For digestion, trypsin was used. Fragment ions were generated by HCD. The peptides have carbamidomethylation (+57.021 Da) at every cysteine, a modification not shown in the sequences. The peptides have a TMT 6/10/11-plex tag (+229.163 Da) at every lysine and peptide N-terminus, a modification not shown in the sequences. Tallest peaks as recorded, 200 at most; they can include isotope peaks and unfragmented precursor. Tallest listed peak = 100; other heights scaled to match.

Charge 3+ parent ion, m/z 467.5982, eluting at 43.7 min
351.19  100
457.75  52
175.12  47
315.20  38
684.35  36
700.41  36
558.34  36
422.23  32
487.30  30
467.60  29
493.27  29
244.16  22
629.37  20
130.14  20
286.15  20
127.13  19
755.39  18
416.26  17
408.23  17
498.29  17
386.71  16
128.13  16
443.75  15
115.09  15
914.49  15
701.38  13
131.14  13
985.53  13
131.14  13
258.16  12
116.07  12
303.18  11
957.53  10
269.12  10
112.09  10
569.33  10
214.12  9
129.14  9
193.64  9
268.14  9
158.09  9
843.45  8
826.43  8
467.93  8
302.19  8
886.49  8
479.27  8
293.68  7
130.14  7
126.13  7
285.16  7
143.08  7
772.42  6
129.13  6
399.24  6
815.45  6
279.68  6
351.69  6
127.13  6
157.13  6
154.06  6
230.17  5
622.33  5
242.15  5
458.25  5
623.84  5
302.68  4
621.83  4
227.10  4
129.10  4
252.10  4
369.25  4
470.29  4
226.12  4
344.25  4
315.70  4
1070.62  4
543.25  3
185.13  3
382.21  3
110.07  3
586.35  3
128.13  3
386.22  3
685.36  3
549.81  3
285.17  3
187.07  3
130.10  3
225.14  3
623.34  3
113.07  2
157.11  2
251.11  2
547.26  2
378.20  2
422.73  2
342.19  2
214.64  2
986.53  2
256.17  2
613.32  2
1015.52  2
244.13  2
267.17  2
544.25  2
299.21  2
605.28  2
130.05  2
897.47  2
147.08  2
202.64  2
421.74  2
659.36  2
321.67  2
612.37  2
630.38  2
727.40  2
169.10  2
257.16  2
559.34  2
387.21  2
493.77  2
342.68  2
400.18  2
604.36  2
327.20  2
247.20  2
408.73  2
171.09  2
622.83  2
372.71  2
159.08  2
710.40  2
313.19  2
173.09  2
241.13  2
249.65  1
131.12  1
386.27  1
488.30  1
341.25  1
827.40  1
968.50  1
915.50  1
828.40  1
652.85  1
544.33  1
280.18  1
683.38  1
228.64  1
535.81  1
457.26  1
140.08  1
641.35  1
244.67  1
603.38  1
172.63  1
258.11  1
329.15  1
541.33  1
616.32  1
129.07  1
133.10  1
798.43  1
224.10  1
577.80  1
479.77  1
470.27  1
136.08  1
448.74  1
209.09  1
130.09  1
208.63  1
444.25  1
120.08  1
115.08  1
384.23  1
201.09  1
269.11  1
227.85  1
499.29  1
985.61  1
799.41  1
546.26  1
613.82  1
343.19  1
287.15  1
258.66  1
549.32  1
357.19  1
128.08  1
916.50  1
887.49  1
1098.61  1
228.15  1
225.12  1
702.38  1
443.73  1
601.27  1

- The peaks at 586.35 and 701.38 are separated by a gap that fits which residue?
  The two peaks differ by 115.03; this matches aspartate (D), residue mass 115.03.

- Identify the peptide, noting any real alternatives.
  {"READAAAAIQR": 0.99}

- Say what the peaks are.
  175.12 -> y1+; 303.18 -> y2+; 416.26 -> y3+; 208.63 -> y3++; 487.30 -> y4+; 558.34 -> y5+; 629.37 -> y6+; 700.41 -> y7+; 1015.52 -> y10+; 386.27 -> b1+; 193.64 -> b1++; 258.16 -> b2++; 586.35 -> b3+; 293.68 -> b3++; 701.38 -> b4+; 351.19 -> b4++; 772.42 -> b5+; 386.71 -> b5++; 843.45 -> b6+; 422.23 -> b6++; 914.49 -> b7+; 457.75 -> b7++; 985.53 -> b8+; 493.27 -> b8++; 1098.61 -> b9+; 549.81 -> b9++; 157.11 -> y1-H2O+; 158.09 -> y1-NH3+; 286.15 -> y2-NH3+; 399.24 -> y3-NH3+; 470.27 -> y4-NH3+; 498.29 -> b2-NH3+; 249.65 -> b2-NH3++; 569.33 -> b3-NH3+; 285.17 -> b3-NH3++; 684.35 -> b4-NH3+; 342.19 -> b4-H2O++; 342.68 -> b4-NH3++; 755.39 -> b5-NH3+; 378.20 -> b5-NH3++; 826.43 -> b6-NH3+; 897.47 -> b7-NH3+; 448.74 -> b7-H2O++; 968.50 -> b8-NH3+; 957.53 -> a8+; 1070.62 -> a9+; 467.60 -> precursor+++; 115.09 -> int(AA-CO); 143.08 -> int(AA); 157.13 -> int(AI-CO); 159.08 -> int(AD-CO); 173.09 -> int(EA-CO); 185.13 -> int(AI); 187.07 -> int(AD); 201.09 -> int(EA); 214.12 -> int(AAA); 242.15 -> int(IQ); 256.17 -> int(AAI); 258.11 -> int(ADA); 285.16 -> int(AAAA); 313.19 -> int(AIQ); 327.20 -> int(AAAI); 329.15 -> int(ADAA); 384.23 -> int(AAIQ); 112.09 -> immonium R-NH3; 230.17 -> cleaved tag; 126.13 -> reporter; 127.13 -> reporter; 127.13 -> reporter; 128.13 -> reporter; 128.13 -> reporter; 129.13 -> reporter; 129.14 -> reporter; 130.14 -> reporter; 130.14 -> reporter; 131.14 -> reporter; 131.14 -> reporter; 258.66 -> b2++ isotope; 287.15 -> y2-NH3+ isotope; 351.69 -> b4++ isotope; 387.21 -> b5++ isotope; 422.73 -> b6++ isotope; 458.25 -> b7++ isotope; 467.93 -> precursor+++ isotope; 488.30 -> y4+ isotope; 493.77 -> b8++ isotope; 499.29 -> b2-NH3+ isotope; 559.34 -> y5+ isotope; 630.38 -> y6+ isotope; 685.36 -> b4-NH3+ isotope; 702.38 -> b4+ isotope; 915.50 -> b7+ isotope; 916.50 -> b7+ 2nd isotope; 986.53 -> b8+ isotope

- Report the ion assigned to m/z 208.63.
  The annotation at m/z 208.63 is y3++, which stands for the last 3 residues (IQR), charge 2+.

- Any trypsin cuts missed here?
  It contains 1, located after R1.

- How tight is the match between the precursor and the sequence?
  The calculated m/z equals 467.5984; accordingly, the error equals -0.5 ppm.

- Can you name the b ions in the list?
  b1, b2, b3, b4, b5, b6, b7, b8 and b9.